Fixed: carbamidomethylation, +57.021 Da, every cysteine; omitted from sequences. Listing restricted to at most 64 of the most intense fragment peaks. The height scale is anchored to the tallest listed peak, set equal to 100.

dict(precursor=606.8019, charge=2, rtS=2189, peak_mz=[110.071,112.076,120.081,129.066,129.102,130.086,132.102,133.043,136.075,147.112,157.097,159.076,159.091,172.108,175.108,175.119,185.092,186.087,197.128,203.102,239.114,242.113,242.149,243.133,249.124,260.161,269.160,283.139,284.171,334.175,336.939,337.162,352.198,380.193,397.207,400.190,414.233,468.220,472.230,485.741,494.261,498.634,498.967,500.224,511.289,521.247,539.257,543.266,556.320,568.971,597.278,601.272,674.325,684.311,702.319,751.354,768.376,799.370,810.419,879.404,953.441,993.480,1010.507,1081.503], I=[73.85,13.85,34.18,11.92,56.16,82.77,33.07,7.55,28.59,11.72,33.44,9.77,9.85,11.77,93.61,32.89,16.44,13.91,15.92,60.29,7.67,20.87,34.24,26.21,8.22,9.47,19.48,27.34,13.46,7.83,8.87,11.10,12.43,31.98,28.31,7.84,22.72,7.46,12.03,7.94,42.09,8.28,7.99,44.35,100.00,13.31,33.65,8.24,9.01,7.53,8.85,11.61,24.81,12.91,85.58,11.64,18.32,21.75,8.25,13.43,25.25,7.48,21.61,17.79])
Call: TTGAAHYPPGQI
Conf.: 98%
Lower-ranked matches: none close
PTMs: none; Formula: C54H81N15O17; Theoretical neutral mass: 1211.5935 Da; Precursor error: -3.5 ppm; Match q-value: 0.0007
Annotation: 110.071 H immonium | 129.066 int(GA) | 132.102 y1 | 136.075 Y immonium | 159.076 int(TG) | 175.108 a2 | 185.092 b2-H2O | 186.087 int(GQ) | 203.102 b2 | 242.113 b3-H2O | 242.149 y2-H2O | 243.133 y2-NH3 | 260.161 y2 | 283.139 int(PGQ) | 337.162 int(GAAH) | 380.193 int(PPGQ) | 397.207 y4-NH3 | 400.190 b8 2+ | 414.233 y4 | 468.220 b10-H2O 2+ | 494.261 y5-NH3 | 511.289 y5 | 521.247 b6-H2O | 539.257 b6 | 674.325 a7 | 684.311 b7-H2O | 702.319 b7 | 799.370 b8 | 953.441 b10 | 993.480 y10-NH3 | 1010.507 y10 | 1081.503 b11

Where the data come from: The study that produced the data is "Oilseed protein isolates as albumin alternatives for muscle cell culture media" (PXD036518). Digestion enzyme: trypsin. Fragment spectra were generated by HCD and measured on Orbitrap Exploris 480.